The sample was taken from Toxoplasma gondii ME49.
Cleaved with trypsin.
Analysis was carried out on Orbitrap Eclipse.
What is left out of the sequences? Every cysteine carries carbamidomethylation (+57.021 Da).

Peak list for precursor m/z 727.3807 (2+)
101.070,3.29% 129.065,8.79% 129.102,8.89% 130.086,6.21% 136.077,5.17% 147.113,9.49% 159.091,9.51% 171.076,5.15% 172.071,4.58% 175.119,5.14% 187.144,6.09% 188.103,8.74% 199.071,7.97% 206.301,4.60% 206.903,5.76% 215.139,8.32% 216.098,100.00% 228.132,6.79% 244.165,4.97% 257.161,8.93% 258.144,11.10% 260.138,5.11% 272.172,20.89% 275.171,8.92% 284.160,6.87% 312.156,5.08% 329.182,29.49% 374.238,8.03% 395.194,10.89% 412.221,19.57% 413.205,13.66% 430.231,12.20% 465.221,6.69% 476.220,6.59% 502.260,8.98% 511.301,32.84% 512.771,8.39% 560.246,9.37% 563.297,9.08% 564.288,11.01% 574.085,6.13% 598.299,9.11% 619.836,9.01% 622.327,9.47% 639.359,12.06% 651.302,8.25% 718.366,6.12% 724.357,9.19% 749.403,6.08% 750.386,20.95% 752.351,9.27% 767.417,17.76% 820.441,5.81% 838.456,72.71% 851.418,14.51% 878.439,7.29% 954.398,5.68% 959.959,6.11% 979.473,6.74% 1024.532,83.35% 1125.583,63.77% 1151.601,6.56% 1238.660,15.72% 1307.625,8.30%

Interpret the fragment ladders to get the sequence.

The neutral mass is 1452.747 Da for the 2+ precursor at m/z 727.3807.

y ions, from the C-terminus, starting at water plus a proton (19.018):
y1 147.113: +128.095 = K
y2 275.171: +128.058 = Q
y3 374.238: +99.067 = V
y4 511.301: +137.063 = H
y5 639.359: +128.058 = Q
y6 767.417: +128.058 = Q
y7 838.456: +71.039 = A
y8 1024.532: +186.076 = W
y9 1125.583: +101.051 = T
y10 1238.660: +113.077 = L/I
Spacing between the final y ion and MH+: 215.09 = a gap (could be N + T, or Q + S, in either order)

b series, read from the N-terminus, beginning at a proton (1.007):
b2 216.098: +215.091 = a gap (could be N + T, or Q + S, in either order)
b3 329.182: +113.084 = L/I
b4 430.231: +101.049 = T

So far the sequence reads [gap 215.091]LTWAQQHVQK, with masses in place of the unread parts. Any L could be I.

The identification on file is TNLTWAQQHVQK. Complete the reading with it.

- TN: calculated 215.091, observed 215.091
The whole peptide comes to 1452.747 Da, against 1452.747 measured.

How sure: 0.99
Ions assigned:
m/z 147.113: y1 +K
m/z 275.171: y2 +Q
m/z 374.238: y3 +V
m/z 511.301: y4 +H
m/z 639.359: y5 +Q
m/z 767.417: y6 +Q
m/z 838.456: y7 +A
m/z 1024.532: y8 +W
m/z 512.771: y8 2+
m/z 1125.583: y9 +T
m/z 563.297: y9 2+
m/z 1238.660: y10 +L
m/z 619.836: y10 2+
m/z 216.098: b2 +TN
m/z 329.182: b3 +L
m/z 430.231: b4 +T
m/z 129.102: y1-H2O
m/z 130.086: y1-NH3
m/z 257.161: y2-H2O
m/z 258.144: y2-NH3
m/z 622.327: y5-NH3
m/z 750.386: y6-NH3
m/z 199.071: b2-NH3
m/z 312.156: b3-NH3
m/z 412.221: b4-H2O
m/z 413.205: b4-NH3
m/z 598.299: b5-H2O
m/z 188.103: a2
m/z 187.144: internal LT-CO
m/z 215.139: internal LT
m/z 465.221: internal AQQH
m/z 101.070: Imm-Q
m/z 159.091: Imm-W